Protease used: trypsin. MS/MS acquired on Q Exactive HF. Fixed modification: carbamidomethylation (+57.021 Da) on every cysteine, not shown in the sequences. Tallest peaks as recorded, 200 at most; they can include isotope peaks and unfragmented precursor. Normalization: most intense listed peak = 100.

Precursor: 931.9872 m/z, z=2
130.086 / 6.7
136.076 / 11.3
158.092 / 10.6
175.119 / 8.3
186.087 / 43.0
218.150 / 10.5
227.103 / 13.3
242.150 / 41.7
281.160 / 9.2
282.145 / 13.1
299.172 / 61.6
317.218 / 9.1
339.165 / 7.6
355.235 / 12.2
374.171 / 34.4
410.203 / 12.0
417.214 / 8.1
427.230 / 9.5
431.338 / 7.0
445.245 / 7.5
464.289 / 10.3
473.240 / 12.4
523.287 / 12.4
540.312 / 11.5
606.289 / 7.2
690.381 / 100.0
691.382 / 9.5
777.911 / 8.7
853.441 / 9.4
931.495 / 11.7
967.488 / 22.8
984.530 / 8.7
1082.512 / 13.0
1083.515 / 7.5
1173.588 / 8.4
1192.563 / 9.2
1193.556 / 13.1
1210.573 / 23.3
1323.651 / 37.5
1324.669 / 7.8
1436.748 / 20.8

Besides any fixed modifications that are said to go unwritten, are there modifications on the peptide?
No, there is none to report.

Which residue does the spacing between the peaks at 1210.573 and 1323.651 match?
The difference is 113.078, which corresponds to leucine or isoleucine (L/I), residue mass 113.084.

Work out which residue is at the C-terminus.
Residue: lysine (K).

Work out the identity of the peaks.
218.150 [y2] | 317.218 [y3] | 464.289 [y4] | 690.381 [y6] | 853.441 [y7] | 967.488 [y8] | 1082.512 [y9] | 1210.573 [y10] | 1323.651 [y11] | 1436.748 [y12] | 186.087 [b2] | 299.172 [b3] | 427.230 [b4] | 540.312 [b5] | 1173.588 [b10] | 130.086 [y1-NH3] | 1192.563 [y10-H2O] | 1193.556 [y10-NH3] | 281.160 [b3-H2O] | 282.145 [b3-NH3] | 410.203 [b4-NH3] | 523.287 [b5-NH3] | 158.092 [a2] | 227.103 [internal PE] | 242.150 [internal LQ] | 355.235 [internal LQL] | 374.171 [internal PEF] | 473.240 [internal PEFV] | 136.076 [Y immonium] | 691.382 [y6 isotope] | 1083.515 [y9 isotope]

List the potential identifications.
{"NALQLLQDNYPEFVAK": "secure"}

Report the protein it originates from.
Patellin-3 (KK1_029267, A0A151S2I8), residues 295 to 310.

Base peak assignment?
m/z 690.381, ion y6, the last 6 residues (PEFVAK), charge 1+.

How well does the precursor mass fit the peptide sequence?
Against the calculated m/z of 931.9860, the error is +1.3 ppm.

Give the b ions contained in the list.
b2, b3, b4, b5 and b10.